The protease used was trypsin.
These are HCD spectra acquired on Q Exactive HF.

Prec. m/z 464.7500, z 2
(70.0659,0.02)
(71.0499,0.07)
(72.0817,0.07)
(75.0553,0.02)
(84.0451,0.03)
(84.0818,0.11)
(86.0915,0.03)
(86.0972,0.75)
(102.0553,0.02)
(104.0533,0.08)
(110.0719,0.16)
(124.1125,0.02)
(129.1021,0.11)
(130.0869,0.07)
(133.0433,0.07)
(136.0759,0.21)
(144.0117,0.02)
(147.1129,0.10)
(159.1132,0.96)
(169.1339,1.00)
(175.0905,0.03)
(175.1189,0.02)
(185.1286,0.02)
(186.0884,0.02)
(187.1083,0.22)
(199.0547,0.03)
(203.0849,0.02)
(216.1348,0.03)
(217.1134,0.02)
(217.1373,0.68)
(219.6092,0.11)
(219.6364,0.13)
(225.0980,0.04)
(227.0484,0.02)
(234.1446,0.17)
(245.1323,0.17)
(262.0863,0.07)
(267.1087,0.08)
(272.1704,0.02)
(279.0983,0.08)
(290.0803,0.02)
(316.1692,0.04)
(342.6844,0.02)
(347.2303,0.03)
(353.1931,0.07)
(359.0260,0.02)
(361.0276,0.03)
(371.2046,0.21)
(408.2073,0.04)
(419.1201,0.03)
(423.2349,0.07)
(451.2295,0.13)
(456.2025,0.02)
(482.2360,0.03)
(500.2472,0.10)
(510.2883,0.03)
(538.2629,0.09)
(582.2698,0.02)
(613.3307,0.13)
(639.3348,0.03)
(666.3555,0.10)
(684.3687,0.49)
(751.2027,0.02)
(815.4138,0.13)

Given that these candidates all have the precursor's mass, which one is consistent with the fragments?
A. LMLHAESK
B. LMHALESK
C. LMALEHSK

Choose C, LMALEHSK. The matched b and y ions number 7 for A, 7 for B and 11 for C.

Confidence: 0.99
What each peak is: 147.1129 y1, 234.1446 y2, 371.2046 y3, 500.2472 y4, 613.3307 y5, 684.3687 y6, 342.6844 y6^2, 815.4138 y7, 408.2073 y7^2, 245.1323 b2, 316.1692 b3, 129.1021 y1-18, 130.0869 y1-17, 216.1348 y2-18, 353.1931 y3-18, 482.2360 y4-18, 666.3555 y6-18, 217.1373 a2, 175.0905 int(MA-28), 185.1286 int(AL), 203.0849 int(MA), 225.0980 int(HS), 267.1087 int(EH), 451.2295 int(ALEH), 84.0451 Imm-E-18, 84.0818 Imm-K-17, 86.0972 Imm-L/I, 102.0553 Imm-E, 104.0533 Imm-M, 110.0719 Imm-H